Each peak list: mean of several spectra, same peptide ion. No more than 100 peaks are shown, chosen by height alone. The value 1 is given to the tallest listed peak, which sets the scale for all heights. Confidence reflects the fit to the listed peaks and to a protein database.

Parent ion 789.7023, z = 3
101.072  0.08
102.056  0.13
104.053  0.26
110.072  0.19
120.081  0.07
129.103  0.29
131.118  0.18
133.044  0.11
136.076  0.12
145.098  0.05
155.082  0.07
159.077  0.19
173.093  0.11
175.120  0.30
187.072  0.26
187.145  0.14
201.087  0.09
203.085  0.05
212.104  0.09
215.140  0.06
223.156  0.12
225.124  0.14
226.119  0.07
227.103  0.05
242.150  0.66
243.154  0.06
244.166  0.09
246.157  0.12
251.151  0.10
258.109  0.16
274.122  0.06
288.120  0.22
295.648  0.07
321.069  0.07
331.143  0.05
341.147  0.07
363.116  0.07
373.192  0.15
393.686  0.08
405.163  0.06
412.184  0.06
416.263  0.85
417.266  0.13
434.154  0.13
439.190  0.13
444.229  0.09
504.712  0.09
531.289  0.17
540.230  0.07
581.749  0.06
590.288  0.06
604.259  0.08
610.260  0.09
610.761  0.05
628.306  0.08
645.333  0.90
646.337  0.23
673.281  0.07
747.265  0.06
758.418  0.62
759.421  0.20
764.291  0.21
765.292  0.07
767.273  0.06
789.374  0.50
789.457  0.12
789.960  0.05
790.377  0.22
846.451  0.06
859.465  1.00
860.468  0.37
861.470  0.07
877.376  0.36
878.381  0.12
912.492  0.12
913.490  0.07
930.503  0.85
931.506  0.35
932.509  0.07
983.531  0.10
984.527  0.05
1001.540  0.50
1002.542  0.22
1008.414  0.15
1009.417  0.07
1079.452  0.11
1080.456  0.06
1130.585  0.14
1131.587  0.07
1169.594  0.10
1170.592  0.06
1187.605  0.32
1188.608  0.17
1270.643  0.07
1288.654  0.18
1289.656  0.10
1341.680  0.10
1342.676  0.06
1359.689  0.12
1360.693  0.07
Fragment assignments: 175.120 [y1] | 246.157 [y2] | 416.263 [y4] | 531.289 [y5] | 645.333 [y6] | 758.418 [y7] | 859.465 [y8] | 930.503 [y9] | 1001.540 [y10] | 1130.585 [y11] | 1187.605 [y12] | 1288.654 [y13] | 1359.689 [y14] | 242.150 [b2] | 373.192 [b3] | 444.229 [b4] | 604.259 [b5] | 764.291 [b6] | 877.376 [b7] | 1008.414 [b8] | 1079.452 [b9] | 628.306 [y6-NH3] | 912.492 [y9-H2O] | 983.531 [y10-H2O] | 1169.594 [y12-H2O] | 1270.643 [y13-H2O] | 1341.680 [y14-H2O] | 225.124 [b2-NH3] | 747.265 [b6-NH3] | 145.098 [internal AT-CO] | 155.082 [internal AT-H2O] | 159.077 [internal TG] | 173.093 [internal AT] | 187.072 [internal GE] | 187.145 [internal TI-CO] | 201.087 [internal EA] | 203.085 [internal MA] | 215.140 [internal TI] | 258.109 [internal GEA] | 274.122 [internal C(cam)L] | 288.120 [internal TGE] | 321.069 [internal C(cam)C(cam)] | 331.143 [internal QMA] | 363.116 [internal MAC(cam)] | 405.163 [internal C(cam)LM] | 434.154 [internal C(cam)C(cam)L] | 101.072 [immonium Q] | 102.056 [immonium E] | 104.053 [immonium M] | 133.044 [immonium C(cam)] | 243.154 [b2 13C] | 417.266 [y4 13C] | 646.337 [y6 13C] | 759.421 [y7 13C] | 765.292 [b6 13C] | 860.468 [y8 13C] | 861.470 [y8 13C2] | 878.381 [b7 13C] | 913.490 [y9-H2O 13C] | 931.506 [y9 13C] | 932.509 [y9 13C2] | 984.527 [y10-H2O 13C] | 1002.542 [y10 13C] | 1009.417 [b8 13C] | 1080.456 [b9 13C] | 1131.587 [y11 13C] | 1170.592 [y12-H2O 13C] | 1188.608 [y12 13C] | 1289.656 [y13 13C] | 1342.676 [y14-H2O 13C] | 1360.693 [y14 13C]
Peptide call: IQMAC(cam)C(cam)LMATGEAATINDGLAR
Assignment confidence: secure, 99%
Modifications: carbamidomethylation on C5 and carbamidomethylation on C6
Share of listed intensity explained: 81%
Order not shown by the fragments: I1-Q2, G19-L20

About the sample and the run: The sample material stems from Escherichia coli. Tandem mass spectra were obtained by HCD.